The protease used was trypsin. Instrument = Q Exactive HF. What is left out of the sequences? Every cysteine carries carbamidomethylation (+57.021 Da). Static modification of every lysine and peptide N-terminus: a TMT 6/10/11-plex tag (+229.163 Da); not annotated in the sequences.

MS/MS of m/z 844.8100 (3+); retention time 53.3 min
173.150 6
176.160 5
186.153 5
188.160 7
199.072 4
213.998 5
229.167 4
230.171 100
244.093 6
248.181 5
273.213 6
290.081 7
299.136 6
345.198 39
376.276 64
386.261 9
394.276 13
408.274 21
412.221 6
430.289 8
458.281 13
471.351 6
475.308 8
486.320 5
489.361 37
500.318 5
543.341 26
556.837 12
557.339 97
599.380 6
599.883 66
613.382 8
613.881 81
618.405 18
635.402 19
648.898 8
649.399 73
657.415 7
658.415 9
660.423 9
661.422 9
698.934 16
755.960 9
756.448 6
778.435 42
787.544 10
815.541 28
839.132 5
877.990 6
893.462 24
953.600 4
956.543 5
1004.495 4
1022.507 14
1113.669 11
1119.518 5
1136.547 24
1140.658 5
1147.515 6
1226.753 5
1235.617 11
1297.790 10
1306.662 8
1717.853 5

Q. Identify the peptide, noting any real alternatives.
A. DLKPSNLAVNEDCELK [very strong]

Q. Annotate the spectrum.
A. 230.171 -> tag ion | 244.093 -> NE internal | 290.081 -> CE internal | 299.136 -> PSN internal | 345.198 -> b1 | 376.276 -> y1 | 408.274 -> b3++ | 412.221 -> PSNL internal | 430.289 -> a2 | 458.281 -> b2 | 471.351 -> y2-H2O | 489.361 -> y2 | 500.318 -> b5++ | 557.339 -> b6++ | 613.881 -> b7++ | 618.405 -> y3 | 649.399 -> b8++ | 698.934 -> b9++ | 755.960 -> b10++ | 778.435 -> y4 | 787.544 -> a3 | 815.541 -> b3 | 839.132 -> precursor-NH3+++ | 877.990 -> b12++ | 893.462 -> y5 | 1004.495 -> y6-H2O | 1022.507 -> y6 | 1113.669 -> b6 | 1119.518 -> y7-NH3 | 1136.547 -> y7 | 1226.753 -> b7 | 1235.617 -> y8 | 1297.790 -> b8 | 1306.662 -> y9 | 1717.853 -> y13

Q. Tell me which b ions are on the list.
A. b1, b2, b3, b5, b6, b7, b8, b9, b10 and b12.

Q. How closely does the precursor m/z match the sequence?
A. The theoretical value, m/z 844.8031, yields a relative error of +8.2 ppm.

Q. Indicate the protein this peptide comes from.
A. Mitogen-activated protein kinase 14 (Mapk14, P47811), residues 150 to 165.